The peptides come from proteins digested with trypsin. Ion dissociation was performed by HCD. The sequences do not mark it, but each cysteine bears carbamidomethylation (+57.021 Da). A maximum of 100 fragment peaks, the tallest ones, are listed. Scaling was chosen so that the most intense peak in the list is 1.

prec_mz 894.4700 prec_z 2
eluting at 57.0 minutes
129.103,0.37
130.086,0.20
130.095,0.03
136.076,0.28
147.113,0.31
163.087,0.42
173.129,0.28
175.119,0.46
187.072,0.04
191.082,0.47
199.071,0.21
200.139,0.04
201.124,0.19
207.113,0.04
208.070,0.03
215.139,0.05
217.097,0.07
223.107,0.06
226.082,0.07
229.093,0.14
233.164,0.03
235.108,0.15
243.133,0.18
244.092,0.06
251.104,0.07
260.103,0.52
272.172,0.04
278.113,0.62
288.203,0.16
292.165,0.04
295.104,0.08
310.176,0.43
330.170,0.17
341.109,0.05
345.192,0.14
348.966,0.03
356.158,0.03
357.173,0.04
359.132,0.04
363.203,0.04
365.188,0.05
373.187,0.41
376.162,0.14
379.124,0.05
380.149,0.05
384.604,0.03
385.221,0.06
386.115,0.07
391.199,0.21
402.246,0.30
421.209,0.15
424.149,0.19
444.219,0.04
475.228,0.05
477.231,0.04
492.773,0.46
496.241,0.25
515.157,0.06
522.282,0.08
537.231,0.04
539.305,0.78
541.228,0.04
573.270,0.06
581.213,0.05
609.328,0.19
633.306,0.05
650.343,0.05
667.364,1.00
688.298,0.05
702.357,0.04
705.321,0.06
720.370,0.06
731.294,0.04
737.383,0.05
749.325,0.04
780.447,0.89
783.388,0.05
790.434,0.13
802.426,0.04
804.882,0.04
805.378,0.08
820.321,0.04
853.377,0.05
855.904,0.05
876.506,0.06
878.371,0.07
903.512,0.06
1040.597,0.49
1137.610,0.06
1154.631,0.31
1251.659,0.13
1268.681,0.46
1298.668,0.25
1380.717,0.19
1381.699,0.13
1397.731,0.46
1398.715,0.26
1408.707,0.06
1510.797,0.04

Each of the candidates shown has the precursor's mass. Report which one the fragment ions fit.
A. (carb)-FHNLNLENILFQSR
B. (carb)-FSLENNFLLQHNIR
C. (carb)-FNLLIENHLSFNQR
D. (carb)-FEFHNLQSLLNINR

Option B: (carb)-FSLENNFLLQHNIR.

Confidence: 90%
Ion assignments: {"175.119": "y(1) +R", "288.203": "y(2) +I", "402.246": "y(3) +N", "539.305": "y(4) +H", "667.364": "y(5) +Q", "780.447": "y(6) +L", "1040.597": "y(8) +FL", "1154.631": "y(9) +N", "1268.681": "y(10) +N", "1397.731": "y(11) +E", "1510.797": "y(12) +L", "191.082": "b(1) +(carb)-F", "278.113": "b(2) +S", "391.199": "b(3) +L", "385.221": "y(3)-NH3", "522.282": "y(4)-NH3", "650.343": "y(5)-NH3", "876.506": "y(7)-NH3", "1137.610": "y(9)-NH3", "1251.659": "y(10)-NH3", "260.103": "b(2)-H2O", "373.187": "b(3)-H2O", "731.294": "b(6)-NH3", "878.371": "b(7)-NH3", "163.087": "a(1)", "363.203": "a(3)", "173.129": "int SL-CO", "201.124": "int SL", "215.139": "int LE-CO", "226.082": "int EN-H2O", "229.093": "int NN", "243.133": "int LE", "244.092": "int EN", "376.162": "int NNF"}